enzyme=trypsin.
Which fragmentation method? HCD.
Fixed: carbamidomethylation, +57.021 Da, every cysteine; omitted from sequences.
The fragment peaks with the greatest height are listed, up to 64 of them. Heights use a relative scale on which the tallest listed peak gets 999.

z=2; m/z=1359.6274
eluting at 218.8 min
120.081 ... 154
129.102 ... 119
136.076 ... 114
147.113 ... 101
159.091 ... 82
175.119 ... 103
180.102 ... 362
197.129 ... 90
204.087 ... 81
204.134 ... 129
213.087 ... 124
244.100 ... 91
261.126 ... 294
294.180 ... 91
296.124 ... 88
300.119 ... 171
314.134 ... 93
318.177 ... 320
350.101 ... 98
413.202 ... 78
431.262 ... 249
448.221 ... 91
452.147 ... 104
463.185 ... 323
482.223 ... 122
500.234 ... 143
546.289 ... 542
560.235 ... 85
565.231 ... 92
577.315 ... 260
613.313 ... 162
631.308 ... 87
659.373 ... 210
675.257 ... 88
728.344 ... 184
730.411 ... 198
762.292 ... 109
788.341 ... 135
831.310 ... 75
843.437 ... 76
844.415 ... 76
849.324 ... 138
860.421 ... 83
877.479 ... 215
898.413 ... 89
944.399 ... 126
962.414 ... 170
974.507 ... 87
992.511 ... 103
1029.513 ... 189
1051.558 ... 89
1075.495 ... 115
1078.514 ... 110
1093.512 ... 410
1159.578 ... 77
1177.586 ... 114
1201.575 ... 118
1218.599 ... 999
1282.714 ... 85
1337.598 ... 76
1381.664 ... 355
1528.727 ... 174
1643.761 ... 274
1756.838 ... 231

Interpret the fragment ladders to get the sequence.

Neutral precursor mass: 2717.240 Da, from m/z 1359.6274 at charge 2+.

y ions, from the C-terminus, starting at water plus a proton (19.018):
y1 147.113: +128.095 = K
y2 204.134: +57.021 = G
y3 318.177: +114.043 = N
y4 431.262: +113.085 = L/I
y5 546.289: +115.027 = D
y6 659.373: +113.084 = L/I
y7 730.411: +71.038 = A
y8 877.479: +147.068 = F
y9 992.511: +115.032 = D
y11 1218.599: +226.088 = possibly E + P (order not shown)
y12 1381.664: +163.065 = Y
y13 1528.727: +147.063 = F
y14 1643.761: +115.034 = D
y15 1756.838: +113.077 = L/I
Remaining mass between the last y ion and MH+: 961.41 = an unread stretch

b ladder as read from the N-terminus, with a proton (1.007) as the base:
b2 261.126: +260.119 = possibly L/I + M(+15.99), or P + Y (order not shown)
b4 463.185: +202.059 = possibly A + M, or D + S (order not shown)
b5 560.235: +97.050 = P
b7 762.292: +202.057 = possibly D + S (order not shown)
b8 849.324: +87.032 = S
b9 962.414: +113.090 = L/I
b10 1075.495: +113.081 = L/I
b12 1337.598: +262.103 = possibly D + F (order not shown)

That gives (260.119 Da)(202.059 Da)P(202.057 Da)SLLDFY(226.088 Da)DFALDLNGK; these steps do not settle the rest. L is written for L/I.

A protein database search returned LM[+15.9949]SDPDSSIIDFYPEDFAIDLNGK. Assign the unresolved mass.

LM[+15.9949] accounts for the 260.119 gap (calc. 260.119).
SD accounts for the 202.059 gap (calc. 202.059).
DS accounts for the 202.057 gap (calc. 202.059).
PE accounts for the 226.088 gap (calc. 226.095).
Whole peptide: calculated 2717.242 Da, measured 2717.240.

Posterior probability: 99%
Annotation:
y1+	147.113
y2+	204.134
y3+	318.177
y4+	431.262
y5+	546.289
y6+	659.373
y7+	730.411
y8+	877.479
y9+	992.511
y11+	1218.599
y12+	1381.664
y13+	1528.727
y14+	1643.761
y15+	1756.838
b2+	261.126
b4+	463.185
b5+	560.235
b7+	762.292
b8+	849.324
b9+	962.414
b10+	1075.495
b12+	1337.598
y1-H2O+	129.102
y11-NH3+	1201.575
b2-CH4SO+	197.129
b9-CH4SO+	898.413
b9-H2O+	944.399
internal DP	213.087
internal SDP	300.119
internal M[+15.9949]SD	350.101
internal PDSSI	500.234
immonium F	120.081
immonium Y	136.076